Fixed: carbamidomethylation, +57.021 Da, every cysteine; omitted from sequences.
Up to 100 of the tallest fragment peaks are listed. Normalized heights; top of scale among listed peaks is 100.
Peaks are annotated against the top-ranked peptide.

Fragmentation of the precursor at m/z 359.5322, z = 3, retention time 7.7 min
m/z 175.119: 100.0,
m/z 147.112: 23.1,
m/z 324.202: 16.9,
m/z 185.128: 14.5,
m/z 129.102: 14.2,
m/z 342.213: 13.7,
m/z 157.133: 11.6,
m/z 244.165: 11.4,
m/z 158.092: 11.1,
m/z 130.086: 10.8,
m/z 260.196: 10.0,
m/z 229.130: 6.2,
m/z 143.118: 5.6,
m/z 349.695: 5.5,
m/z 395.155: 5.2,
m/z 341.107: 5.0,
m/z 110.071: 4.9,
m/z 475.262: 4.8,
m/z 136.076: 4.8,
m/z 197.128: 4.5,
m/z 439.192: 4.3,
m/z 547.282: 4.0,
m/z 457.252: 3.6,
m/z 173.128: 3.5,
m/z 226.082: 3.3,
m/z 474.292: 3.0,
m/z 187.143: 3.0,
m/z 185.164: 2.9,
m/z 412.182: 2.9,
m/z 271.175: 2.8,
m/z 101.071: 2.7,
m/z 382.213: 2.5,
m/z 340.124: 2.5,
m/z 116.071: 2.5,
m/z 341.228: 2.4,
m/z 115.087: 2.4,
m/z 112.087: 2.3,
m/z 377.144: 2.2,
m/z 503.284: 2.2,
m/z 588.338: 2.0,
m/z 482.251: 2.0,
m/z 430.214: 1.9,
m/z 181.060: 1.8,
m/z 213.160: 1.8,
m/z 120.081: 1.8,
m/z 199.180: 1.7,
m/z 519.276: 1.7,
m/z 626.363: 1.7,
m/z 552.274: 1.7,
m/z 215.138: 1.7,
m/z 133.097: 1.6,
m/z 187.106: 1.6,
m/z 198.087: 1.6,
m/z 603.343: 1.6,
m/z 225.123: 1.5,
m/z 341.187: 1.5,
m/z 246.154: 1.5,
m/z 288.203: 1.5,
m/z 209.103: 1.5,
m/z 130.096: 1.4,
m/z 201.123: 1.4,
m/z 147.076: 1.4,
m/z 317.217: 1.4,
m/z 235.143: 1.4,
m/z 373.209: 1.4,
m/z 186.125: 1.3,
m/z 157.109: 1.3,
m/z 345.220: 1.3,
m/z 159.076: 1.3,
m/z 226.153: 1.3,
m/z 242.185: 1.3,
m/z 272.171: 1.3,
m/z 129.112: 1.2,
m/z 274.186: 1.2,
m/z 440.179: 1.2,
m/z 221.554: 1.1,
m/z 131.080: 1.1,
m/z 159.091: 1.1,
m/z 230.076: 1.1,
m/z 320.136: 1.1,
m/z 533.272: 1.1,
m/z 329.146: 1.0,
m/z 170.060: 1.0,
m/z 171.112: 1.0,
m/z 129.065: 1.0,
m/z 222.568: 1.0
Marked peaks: imm(H) 110.071, y(1)-18 129.102, y(1)-17 130.086, y(1) 147.112, a(2) 157.133, b(2) 185.128, y(7)-18^2+ 373.209, y(7)^2+ 382.213, y(9)^2+ 482.251, y(6) 626.363
Candidates:
  IAEHALTGHK | 0.98
Bonds covered: 5 of 9
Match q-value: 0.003
Neutral mass: 1075.575 Da

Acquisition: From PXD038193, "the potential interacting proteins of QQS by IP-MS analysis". The analysed material came from Arabidopsis thaliana. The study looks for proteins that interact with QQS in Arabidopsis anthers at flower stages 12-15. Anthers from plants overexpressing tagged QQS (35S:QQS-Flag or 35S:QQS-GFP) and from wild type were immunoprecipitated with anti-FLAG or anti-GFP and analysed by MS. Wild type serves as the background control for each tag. Sample details: material: anthers; time: flower stage 12-15; genotype: QQS overexpression (35S:QQS-GFP); extract: anti-GFP immunoprecipitation. Enzyme: trypsin. Spectra were recorded on LTQ using HCD fragmentation.